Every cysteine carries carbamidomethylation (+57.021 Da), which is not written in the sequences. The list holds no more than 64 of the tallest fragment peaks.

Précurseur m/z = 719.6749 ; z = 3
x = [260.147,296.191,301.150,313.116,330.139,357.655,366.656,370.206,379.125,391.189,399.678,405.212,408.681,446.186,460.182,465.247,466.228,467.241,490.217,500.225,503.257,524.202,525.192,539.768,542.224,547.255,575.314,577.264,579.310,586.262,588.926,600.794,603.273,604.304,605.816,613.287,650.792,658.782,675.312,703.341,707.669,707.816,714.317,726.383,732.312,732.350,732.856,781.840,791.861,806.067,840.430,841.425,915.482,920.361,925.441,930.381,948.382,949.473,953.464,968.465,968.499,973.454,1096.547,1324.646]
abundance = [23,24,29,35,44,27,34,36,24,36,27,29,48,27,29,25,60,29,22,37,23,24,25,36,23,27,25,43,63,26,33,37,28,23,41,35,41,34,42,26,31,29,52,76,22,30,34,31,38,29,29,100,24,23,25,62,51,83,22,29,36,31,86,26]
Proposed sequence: ENSQTATTDIQQNFIGDFK
Chance of being right: 99%
Not ruled out: none
Modified residues: none | Molecular formula: C92H141N25O35 | Theoretical neutral mass: 2156.0022 Da | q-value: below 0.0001 | Neutral mass: 2156.003 Da
Marked peaks: 1096.547 = y9 | 726.383 = y6 | 579.310 = y5 | 930.381 = b9-H2O | 466.228 = y4 | 714.317 = b7-H2O | 948.382 = b9 | 330.139 = internal NSQ | 370.206 = internal IQQ | 539.768 = y9-H2O++ | 968.499 = y8 | 313.116 = b3-H2O | 301.150 = internal QTA | 840.430 = y7 | 1324.646 = y11 | 542.224 = b5-H2O | 503.257 = internal QNFI | 732.312 = b7

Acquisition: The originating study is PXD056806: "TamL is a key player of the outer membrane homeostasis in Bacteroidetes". Origin (species): Flavobacterium johnsoniae. Experimental condition: medium: CYE medium. Enzyme used for proteolysis: trypsin. Note that the instrument was timsTOF Pro.